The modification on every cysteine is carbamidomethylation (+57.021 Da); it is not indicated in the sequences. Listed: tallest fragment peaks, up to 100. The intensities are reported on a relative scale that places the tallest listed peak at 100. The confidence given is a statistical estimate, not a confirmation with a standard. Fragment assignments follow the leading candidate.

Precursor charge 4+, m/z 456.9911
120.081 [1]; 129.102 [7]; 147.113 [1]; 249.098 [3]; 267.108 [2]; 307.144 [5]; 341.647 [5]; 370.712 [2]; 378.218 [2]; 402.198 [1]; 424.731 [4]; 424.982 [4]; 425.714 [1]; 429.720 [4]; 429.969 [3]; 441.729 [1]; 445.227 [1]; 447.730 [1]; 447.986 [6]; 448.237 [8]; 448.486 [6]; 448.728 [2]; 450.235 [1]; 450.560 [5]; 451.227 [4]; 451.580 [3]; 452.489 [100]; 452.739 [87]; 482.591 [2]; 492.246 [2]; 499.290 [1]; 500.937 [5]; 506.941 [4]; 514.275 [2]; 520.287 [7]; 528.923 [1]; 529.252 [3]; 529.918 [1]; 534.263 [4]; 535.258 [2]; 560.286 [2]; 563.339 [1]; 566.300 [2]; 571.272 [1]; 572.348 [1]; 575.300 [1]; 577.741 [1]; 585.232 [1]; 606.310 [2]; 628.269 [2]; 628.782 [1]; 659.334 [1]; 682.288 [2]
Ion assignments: 147.11 -> y1, 307.14 -> y2, 585.23 -> y4, 682.29 -> y5, 341.65 -> y5^2+, 534.26 -> y9^2+, 402.20 -> y10^3+, 659.33 -> y11^2+, 482.59 -> y12^3+, 520.29 -> y13^3+, 424.73 -> y14^4+, 267.11 -> b2, 506.94 -> b13^3+, 560.29 -> b14^3+, 129.10 -> y1-18, 249.10 -> b2-18, 370.71 -> b6-18^2+, 452.49 -> p-18^4+, 452.74 -> p-17^4+, 424.98 -> y14^4+ 13C
Candidate: EHLKIHSGLKPYDCK
Confidence: 0.99
Mods: only the fixed ones | Elemental formula: C81H129N23O23S | Theoretical neutral mass: 1823.9352 Da | Explained intensity: 75% | Bond coverage: 10 of 14 | Measured neutral mass: 1823.935 Da

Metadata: Experimental condition: run type: standard. Fragmentation: HCD. Origin: chemical peptide synthesis.